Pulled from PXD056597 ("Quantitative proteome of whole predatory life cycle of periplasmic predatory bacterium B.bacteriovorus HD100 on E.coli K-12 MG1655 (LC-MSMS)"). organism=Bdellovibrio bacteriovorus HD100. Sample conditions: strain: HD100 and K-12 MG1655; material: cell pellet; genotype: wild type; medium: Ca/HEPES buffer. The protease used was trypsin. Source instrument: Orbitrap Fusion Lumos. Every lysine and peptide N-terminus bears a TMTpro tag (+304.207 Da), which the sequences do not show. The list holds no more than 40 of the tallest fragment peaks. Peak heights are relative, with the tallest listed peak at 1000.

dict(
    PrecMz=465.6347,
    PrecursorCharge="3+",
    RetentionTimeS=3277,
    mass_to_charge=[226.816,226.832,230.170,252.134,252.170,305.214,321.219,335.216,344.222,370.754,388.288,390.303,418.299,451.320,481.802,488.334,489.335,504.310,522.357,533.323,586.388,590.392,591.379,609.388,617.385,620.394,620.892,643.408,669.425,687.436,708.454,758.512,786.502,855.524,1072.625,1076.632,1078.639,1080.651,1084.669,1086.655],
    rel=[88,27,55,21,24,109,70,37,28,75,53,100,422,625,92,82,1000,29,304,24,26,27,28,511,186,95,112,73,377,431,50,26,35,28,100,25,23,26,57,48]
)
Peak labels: 451.320 -> y1, 522.357 -> y2, 609.388 -> y3, 708.454 -> y4, 418.299 -> b1, 489.335 -> b2, 586.388 -> b3, 687.436 -> b4, 786.502 -> b5, 591.379 -> y3-18, 669.425 -> b4-18, 855.524 -> b6-18, 390.303 -> a1, 758.512 -> a5, 305.214 -> tag ion
Proposed sequence: IAPTVSAK
Confidence: 0.99
Could also be: none
Modifications: only the fixed ones; Molecular formula: C51[13C]14H113N11[15N]4O17; Calculated monoisotopic mass: 1393.8790 Da; Precursor error: +2.3 ppm; Explained intensity: 73%; Cleavages seen: 7 of 7; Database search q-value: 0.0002; Organism: Bdellovibrio bacteriovorus